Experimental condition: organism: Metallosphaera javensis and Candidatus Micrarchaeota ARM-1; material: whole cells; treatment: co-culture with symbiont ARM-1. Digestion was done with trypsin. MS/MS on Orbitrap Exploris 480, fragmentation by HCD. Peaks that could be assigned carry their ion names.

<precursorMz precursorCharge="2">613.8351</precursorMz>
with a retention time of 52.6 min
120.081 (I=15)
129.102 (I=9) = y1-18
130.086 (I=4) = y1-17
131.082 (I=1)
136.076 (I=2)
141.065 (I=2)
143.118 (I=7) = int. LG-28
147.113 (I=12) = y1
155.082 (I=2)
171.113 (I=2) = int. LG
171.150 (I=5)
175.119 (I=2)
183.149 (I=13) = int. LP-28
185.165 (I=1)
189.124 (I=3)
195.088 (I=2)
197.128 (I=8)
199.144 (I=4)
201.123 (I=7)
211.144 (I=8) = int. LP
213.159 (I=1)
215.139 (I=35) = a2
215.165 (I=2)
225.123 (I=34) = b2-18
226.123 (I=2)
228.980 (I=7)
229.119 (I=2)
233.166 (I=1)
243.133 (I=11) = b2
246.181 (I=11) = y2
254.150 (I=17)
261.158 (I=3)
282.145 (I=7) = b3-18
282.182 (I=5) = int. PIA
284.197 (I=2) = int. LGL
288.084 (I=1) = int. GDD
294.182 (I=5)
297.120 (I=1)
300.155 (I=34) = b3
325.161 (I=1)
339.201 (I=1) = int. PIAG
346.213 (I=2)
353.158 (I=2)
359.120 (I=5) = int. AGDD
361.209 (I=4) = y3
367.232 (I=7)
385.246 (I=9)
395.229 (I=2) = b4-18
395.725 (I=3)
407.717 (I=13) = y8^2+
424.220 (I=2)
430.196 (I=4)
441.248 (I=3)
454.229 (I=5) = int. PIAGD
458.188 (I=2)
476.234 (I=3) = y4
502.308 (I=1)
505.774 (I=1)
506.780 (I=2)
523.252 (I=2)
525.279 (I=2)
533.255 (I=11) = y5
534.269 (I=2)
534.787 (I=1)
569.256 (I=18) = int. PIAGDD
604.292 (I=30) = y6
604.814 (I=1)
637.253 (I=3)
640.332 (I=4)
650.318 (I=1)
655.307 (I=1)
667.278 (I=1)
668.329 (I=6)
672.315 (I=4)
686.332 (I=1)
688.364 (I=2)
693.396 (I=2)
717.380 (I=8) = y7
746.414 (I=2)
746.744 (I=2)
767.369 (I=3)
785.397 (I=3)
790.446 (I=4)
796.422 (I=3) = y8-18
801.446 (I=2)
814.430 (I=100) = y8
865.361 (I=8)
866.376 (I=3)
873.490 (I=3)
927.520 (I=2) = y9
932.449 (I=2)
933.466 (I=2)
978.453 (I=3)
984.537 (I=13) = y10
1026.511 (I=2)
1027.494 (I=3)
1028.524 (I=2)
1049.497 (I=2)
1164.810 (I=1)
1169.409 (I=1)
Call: ELGLPIAGDDVK, 99%
Modifications: none | Formula: C54H91N13O19 | Precursor error: +0.2 ppm | Cleavages seen: 10 of 11 | Precursor neutral mass: 1225.656 Da | Residues whose order the peaks leave open: E1-L2